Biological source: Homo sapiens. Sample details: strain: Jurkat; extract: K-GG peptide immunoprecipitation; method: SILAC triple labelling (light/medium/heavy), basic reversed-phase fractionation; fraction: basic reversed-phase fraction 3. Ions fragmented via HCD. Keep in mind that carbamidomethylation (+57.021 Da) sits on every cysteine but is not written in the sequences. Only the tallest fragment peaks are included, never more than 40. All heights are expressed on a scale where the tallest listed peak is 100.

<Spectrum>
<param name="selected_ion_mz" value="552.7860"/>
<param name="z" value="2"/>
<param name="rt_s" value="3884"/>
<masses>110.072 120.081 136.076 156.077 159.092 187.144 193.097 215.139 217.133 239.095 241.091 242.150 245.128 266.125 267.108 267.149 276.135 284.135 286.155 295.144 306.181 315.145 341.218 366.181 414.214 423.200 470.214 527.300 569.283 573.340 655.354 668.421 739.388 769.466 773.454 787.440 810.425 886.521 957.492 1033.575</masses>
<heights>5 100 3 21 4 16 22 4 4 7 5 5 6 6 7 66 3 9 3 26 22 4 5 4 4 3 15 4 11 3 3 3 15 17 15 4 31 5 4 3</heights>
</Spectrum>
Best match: FFAGIVWQH, firm, 99%
Chemical formula: C56H73N13O11
Monoisotopic mass: 1103.5553 Da
Intensity explained: 72%
Organism: Homo sapiens
Observed mass: 1103.557 Da
Residues the ladder does not order: none
Peak assignments:
110.07  immonium H
120.08  immonium F
156.08  y1
159.09  immonium W
242.15  int. AGI
266.13  y2-H2O
267.11  y2-NH3
267.15  a2
276.14  int. FAG
284.14  y2
286.16  int. VW
295.14  b2
315.15  int. WQ
341.22  int. AGIV
366.18  b3
414.21  int. VWQ
423.20  b4
470.21  y3
527.30  int. IVWQ
569.28  y4
739.39  y6
810.43  y7
957.49  y8